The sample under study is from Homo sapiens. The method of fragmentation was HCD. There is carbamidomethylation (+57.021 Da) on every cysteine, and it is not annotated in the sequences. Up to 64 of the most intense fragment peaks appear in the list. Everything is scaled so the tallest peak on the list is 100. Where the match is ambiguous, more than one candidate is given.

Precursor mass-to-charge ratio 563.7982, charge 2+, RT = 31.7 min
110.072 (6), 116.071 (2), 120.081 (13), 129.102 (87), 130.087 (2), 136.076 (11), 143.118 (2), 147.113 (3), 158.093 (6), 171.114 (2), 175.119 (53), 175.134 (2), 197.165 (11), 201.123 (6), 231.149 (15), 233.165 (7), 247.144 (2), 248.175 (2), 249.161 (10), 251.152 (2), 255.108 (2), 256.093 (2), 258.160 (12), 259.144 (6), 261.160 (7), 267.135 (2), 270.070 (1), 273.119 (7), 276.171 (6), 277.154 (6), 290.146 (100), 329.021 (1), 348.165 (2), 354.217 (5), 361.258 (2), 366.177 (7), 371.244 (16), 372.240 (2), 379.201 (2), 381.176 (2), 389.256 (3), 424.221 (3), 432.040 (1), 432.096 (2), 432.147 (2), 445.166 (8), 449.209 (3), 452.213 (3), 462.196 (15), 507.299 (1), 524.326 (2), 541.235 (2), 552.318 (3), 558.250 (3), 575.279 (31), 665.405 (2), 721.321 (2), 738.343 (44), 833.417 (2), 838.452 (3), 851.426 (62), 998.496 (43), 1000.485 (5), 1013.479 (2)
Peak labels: 175.119 -> y(1)+ +R; 290.146 -> y(2)+ +D; 462.196 -> y(4)+ +GD; 575.279 -> y(5)+ +L; 738.343 -> y(6)+ +Y; 851.426 -> y(7)+ +L; 998.496 -> y(8)+ +F; 276.171 -> b(2)+ +KF; 389.256 -> b(3)+ +L; 552.318 -> b(4)+ +Y; 665.405 -> b(5)+ +L; 158.093 -> y(1)-NH3+; 273.119 -> y(2)-NH3+; 445.166 -> y(4)-NH3+; 558.250 -> y(5)-NH3+; 721.321 -> y(6)-NH3+; 833.417 -> y(7)-H2O+; 258.160 -> b(2)-H2O+; 259.144 -> b(2)-NH3+; 371.244 -> b(3)-H2O+; 248.175 -> a(2)+; 361.258 -> a(3)+; 524.326 -> a(4)+; 143.118 -> int LG-CO; 171.114 -> int LG; 233.165 -> int FL-CO; 249.161 -> int LY-CO; 261.160 -> int FL; 277.154 -> int LY; 424.221 -> int FLY; 120.081 -> imm. F; 136.076 -> imm. Y
Putative peptide: KFLYLGDDR
Conf.: 0.99
Elemental formula: C52H79N13O15
Calculated monoisotopic mass: 1125.5819 Da
Precursor mass error: -0.0 ppm
Matched intensity: 72%
From protein: Guanine deaminase (GDA, Q9Y2T3)
Protein positions: 427-435
Taxon: Homo sapiens
Residues the ladder does not order: G6-D7